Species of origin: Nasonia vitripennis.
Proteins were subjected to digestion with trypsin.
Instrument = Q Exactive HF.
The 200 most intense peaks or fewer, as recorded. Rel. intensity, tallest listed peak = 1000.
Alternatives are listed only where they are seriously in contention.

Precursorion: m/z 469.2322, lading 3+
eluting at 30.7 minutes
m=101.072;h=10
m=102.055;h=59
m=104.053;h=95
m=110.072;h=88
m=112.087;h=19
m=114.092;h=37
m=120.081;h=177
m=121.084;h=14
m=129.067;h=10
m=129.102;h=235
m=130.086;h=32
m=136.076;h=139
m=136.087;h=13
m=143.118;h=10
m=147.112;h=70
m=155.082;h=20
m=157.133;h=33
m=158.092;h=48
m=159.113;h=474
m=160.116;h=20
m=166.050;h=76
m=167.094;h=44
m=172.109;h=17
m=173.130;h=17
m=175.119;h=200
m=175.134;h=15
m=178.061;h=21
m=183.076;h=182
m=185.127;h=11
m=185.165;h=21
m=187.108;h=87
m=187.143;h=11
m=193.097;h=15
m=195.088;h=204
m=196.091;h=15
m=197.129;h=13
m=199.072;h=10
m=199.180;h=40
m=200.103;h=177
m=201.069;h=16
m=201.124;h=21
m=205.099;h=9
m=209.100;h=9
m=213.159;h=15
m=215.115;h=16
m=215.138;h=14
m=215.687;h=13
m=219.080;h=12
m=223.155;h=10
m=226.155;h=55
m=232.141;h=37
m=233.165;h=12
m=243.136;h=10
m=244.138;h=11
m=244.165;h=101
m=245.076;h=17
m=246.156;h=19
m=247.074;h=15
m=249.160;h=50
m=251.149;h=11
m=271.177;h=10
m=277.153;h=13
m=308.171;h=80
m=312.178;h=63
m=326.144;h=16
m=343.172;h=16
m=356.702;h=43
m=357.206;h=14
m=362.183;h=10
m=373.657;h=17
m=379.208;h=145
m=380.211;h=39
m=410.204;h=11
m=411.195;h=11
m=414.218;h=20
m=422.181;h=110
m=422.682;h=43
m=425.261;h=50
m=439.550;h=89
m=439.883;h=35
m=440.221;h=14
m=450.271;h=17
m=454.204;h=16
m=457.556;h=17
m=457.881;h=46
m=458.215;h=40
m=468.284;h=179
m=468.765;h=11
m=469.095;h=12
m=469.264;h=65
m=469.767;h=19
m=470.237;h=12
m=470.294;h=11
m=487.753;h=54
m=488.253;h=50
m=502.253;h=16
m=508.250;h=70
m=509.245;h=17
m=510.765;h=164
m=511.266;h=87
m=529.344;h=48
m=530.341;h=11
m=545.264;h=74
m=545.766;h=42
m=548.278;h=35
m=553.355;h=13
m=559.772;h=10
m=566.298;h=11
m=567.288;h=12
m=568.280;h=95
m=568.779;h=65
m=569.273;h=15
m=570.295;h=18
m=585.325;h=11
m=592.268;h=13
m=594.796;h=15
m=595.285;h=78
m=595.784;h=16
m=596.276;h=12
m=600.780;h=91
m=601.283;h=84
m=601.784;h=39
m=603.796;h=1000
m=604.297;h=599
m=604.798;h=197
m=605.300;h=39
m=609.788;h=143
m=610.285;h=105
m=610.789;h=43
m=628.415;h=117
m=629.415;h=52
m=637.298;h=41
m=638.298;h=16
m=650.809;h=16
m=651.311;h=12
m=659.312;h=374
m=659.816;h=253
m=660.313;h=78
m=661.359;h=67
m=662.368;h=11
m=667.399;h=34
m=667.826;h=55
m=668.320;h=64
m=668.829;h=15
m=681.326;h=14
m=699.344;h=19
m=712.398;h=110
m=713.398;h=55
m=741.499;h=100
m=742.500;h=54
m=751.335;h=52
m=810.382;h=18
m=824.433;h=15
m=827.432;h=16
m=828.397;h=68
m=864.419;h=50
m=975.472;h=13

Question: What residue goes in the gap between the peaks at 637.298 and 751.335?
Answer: The observed gap, 114.037, agrees with the residue mass of asparagine (N), 114.043.

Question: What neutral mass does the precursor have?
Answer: In daltons, 1404.675, from (m/z − 1.00728) × 3.

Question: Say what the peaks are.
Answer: immonium Q 101.072, immonium E 102.055, immonium R-17 112.087, immonium F 120.081, immonium F M+1 121.084, y1-17 158.092, a2 172.109, y1 175.119, b2-17 183.076, b2 200.103, int(FG) 205.099, y2-17 215.115, y2 232.141, int(ADR) 343.172, y3-17 362.183, y3 379.208, y3 M+1 380.211, y8-17(2+) 502.253, y4 508.250, y8(2+) 510.765, y8(2+) M+1 511.266, y9(2+) 568.280, y9(2+) M+1 568.779, y10-18(2+) 594.796, y10-17(2+) 595.285, y10-17(2+) M+1 595.784, y10(2+) 603.796, y10(2+) M+1 604.297, y10(2+) M+2 604.798, y10(2+) M+3 605.300, y5 637.298, y5 M+1 638.298, y11-17(2+) 659.312, y11-17(2+) M+1 659.816, y11-17(2+) M+2 660.313, y11(2+) 667.826, y6 751.335, y7 864.419

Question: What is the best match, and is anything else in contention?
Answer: AQADRLNEEFGR 0.99

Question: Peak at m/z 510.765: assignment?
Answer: The ion y8(2+) accounts for m/z 510.765: the last 8 residues (RLNEEFGR), charge 2+.

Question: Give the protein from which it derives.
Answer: 15-hydroxyprostaglandin dehydrogenase [NAD(+)]-like (A0A7M7G6X8), residues 112 to 123.